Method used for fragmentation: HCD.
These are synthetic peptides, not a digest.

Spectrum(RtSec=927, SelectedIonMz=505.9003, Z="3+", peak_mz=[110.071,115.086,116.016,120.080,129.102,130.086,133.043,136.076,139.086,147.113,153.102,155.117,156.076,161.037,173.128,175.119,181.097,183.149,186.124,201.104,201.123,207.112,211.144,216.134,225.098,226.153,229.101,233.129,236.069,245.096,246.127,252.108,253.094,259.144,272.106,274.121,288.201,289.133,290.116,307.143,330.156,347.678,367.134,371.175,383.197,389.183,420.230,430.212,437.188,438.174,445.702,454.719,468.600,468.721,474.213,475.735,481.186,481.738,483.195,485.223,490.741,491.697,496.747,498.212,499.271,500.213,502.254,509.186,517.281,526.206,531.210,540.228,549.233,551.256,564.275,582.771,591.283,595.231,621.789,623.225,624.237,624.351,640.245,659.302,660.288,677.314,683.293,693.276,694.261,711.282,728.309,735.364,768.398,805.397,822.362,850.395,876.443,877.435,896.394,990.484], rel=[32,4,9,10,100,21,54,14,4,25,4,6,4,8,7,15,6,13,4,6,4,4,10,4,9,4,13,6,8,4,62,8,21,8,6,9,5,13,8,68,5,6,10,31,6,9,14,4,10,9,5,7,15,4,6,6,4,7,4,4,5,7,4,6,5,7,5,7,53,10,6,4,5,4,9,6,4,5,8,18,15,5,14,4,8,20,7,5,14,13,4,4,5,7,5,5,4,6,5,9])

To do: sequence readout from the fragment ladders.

Precursor neutral mass is 1514.679 Da (m/z 505.9003, charge state 3+).

y ladder from the C-terminus, baseline water + proton = 19.018:
y1 147.113: +128.095 = K
y2 307.143: +160.030 = C(+57.02)
y3 420.230: +113.087 = L/I
y4 517.281: +97.051 = P
y5 677.314: +160.033 = C(+57.02)
y6 805.397: +128.083 = K
y7 876.443: +71.046 = A
y8 990.484: +114.041 = N
Between the last y ion and the whole peptide (MH+): 525.20 = a gap of unknown composition

The b ladder begins at 1.007 (a proton) and is read from the N-terminus:
b2 274.121: +273.114 = a gap consistent with C(+57.02) + L/I, or S + W
b4 526.206: +252.085 = a gap consistent with D + H
b5 640.245: +114.039 = N
b6 711.282: +71.037 = A

Together the steps give {273.114}{252.085}NAKC(cam)PLC(cam)K, with each open stretch written as its mass. Read L as L or I.

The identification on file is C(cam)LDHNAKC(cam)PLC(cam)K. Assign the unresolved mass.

273.114: C(cam)L, 273.115 by calculation
252.085: DH, 252.086 by calculation
Whole peptide: calculated 1514.679 Da, measured 1514.679.

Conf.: secure, 99%
Identified fragments:
110.071 imm(H)
129.102 y1-H2O
130.086 y1-NH3
133.043 a1
147.113 y1
183.149 internal-PL-CO
211.144 internal-PL
225.098 internal-DH-CO
246.127 a2
252.108 internal-HN
253.094 internal-DH
259.144 y4 2+
274.121 b2
289.133 y2-H2O
290.116 y2-NH3
307.143 y2
367.134 internal-DHN
371.175 internal-C(cam)PL
420.230 y3
430.212 y7-NH3 2+
438.174 internal-DHNA
474.213 internal-NAKC(cam)
491.697 b8-NH3 2+
498.212 a4
499.271 y4-H2O
500.213 b8 2+
517.281 y4
526.206 b4
540.228 b9-NH3 2+
564.275 y9 2+
621.789 y10 2+
623.225 b5-NH3
640.245 b5
660.288 y5-NH3
677.314 y5
683.293 a6
693.276 b6-H2O
694.261 b6-NH3
711.282 b6
805.397 y6
822.362 b7-NH3
876.443 y7
990.484 y8